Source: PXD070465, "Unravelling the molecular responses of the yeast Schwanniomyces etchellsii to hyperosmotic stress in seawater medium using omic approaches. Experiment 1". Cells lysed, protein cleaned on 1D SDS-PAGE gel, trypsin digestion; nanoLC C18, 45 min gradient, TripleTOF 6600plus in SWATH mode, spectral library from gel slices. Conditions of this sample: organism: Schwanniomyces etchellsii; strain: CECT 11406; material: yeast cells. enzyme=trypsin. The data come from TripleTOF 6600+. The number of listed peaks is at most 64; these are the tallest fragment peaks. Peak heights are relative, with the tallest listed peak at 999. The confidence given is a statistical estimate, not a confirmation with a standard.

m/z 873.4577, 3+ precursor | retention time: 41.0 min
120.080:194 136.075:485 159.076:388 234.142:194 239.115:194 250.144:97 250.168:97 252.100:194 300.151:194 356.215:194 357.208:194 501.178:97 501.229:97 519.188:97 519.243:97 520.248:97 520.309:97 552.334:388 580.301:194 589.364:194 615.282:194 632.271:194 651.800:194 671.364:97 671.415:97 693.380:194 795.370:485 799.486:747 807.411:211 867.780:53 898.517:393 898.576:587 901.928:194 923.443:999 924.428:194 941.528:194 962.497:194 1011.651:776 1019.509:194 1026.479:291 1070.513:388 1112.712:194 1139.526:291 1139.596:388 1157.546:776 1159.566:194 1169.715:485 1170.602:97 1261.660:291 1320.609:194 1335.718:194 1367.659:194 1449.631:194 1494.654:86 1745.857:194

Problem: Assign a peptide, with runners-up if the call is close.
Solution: THIDIIDDFSYEGTIVPLLELSK
Confidence: 99%

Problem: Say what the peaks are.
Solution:
120.080	imm. F
136.075	imm. Y
159.076	GT internal
234.142	y2
239.115	b2
356.215	LLE internal
580.301	b5
589.364	y5
651.800	b11-18^2
693.380	b6
795.370	b14-18^2
799.486	y7
867.780	precursor-17^3
898.576	y8
923.443	b8
1011.651	y9
1070.513	b9
1112.712	y10
1139.526	b10-18
1157.546	b10
1169.715	y11
1320.609	b11
1449.631	b12

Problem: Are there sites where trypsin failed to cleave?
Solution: Missed sites: 0.

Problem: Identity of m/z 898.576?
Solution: The ion y8 accounts for m/z 898.576: the last 8 residues (VPLLELSK), charge 1+.

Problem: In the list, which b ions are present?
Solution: b2, b5, b6, b8, b9, b10, b11 and b12.